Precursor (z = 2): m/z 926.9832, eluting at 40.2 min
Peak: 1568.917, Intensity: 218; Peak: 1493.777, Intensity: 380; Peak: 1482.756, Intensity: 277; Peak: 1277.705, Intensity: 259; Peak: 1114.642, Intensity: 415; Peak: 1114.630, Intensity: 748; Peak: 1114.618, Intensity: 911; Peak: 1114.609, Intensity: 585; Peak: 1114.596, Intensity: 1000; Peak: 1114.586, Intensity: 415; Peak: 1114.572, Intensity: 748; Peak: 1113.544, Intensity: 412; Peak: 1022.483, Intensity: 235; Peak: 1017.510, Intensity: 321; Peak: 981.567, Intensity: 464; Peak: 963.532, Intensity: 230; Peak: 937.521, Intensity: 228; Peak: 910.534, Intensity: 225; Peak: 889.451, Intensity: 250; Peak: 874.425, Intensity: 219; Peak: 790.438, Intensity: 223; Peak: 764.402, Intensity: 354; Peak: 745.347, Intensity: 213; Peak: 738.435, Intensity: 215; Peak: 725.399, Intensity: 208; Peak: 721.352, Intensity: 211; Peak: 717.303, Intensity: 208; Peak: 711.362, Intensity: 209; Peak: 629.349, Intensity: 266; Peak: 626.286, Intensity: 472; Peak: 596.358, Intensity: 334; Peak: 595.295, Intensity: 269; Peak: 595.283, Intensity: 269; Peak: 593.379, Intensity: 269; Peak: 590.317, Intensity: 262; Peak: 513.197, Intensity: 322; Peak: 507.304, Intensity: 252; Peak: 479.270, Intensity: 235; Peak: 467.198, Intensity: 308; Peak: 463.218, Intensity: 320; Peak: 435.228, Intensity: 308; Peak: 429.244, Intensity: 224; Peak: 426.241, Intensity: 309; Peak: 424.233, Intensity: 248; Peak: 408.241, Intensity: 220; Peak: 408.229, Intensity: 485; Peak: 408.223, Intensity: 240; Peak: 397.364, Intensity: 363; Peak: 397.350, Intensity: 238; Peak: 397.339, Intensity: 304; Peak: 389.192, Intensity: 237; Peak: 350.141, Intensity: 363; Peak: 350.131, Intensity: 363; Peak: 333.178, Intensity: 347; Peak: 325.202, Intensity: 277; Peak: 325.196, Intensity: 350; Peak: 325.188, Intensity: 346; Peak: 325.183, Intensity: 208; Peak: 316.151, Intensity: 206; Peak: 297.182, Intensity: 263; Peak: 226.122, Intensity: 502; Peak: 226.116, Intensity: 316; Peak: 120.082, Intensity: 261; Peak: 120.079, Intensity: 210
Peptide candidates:
- LISDFYPGAVTVAWKAD (good)
Modifications: none
Chemical formula: C88H129N19O25
Calculated monoisotopic mass: 1851.9407 Da
Error: +6.0 ppm
Bond coverage: 6 of 16
Observed mass: 1851.952 Da
Order not shown by the fragments: L1-D4, F5-Y6, G8-A9, T11-W14, K15-D17
Fragment matches:
1114.59	y11
333.18	y3
1017.51	y10
120.08	immonium F
889.45	y8
429.24	b4
790.44	y7
721.35	b6-H2O
316.15	y3-NH3

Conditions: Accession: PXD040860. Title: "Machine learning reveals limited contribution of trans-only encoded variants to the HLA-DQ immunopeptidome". Sampled organism(s): Homo sapiens. Sample conditions: run type: fraction series; strain: IHW09043; material: HLA-homozygous B lymphoblastoid cells; medium: RPMI with 15% fetal bovine serum and sodium pyruvate; extract: HLA-DQ-bound peptides (SPVL3 antibody affinity eluate); fraction: RP-HPLC fraction 25. A protease was not used on the sample before the peptides were measured. Spectra were acquired on TripleTOF 5600.